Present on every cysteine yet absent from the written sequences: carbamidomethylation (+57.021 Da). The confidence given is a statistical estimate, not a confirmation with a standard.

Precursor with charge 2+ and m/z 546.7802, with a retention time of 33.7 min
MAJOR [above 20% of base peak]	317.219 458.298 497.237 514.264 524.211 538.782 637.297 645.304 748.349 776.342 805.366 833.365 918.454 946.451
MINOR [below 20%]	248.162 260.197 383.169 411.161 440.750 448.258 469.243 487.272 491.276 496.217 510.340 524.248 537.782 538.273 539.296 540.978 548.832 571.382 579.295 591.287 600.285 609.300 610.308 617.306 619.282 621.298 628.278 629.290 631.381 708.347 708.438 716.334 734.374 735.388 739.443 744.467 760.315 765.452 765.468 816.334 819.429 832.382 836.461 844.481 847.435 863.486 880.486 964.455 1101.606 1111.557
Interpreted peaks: {"b7": 833.365, "b5": 645.304, "y8-H2O": 918.454, "b8": 946.451, "b4": 514.264, "a6": 748.349, "a7": 805.366, "b6": 776.342, "b4-NH3": 497.237, "y3": 317.219, "a5": 617.306, "prec-NH3++": 538.273, "y2": 260.197, "y4": 448.258, "b7-NH3": 816.334, "b5-NH3": 628.278, "prec-H2O++": 537.782, "y5": 579.295, "y6": 708.347}
Assignment: RDLEMMGLK
How sure: 99%
Mods: none | Monoisotopic mass: 1091.5467 Da | Explained intensity: 56% | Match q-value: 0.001 | Observed mass: 1091.546 Da

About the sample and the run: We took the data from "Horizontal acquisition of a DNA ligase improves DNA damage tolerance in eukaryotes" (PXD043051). The biological source of the sample is Adineta vaga. Sample conditions: material: whole animal soluble protein extract. Proteolysis: trypsin. Instrument of acquisition: timsTOF Pro.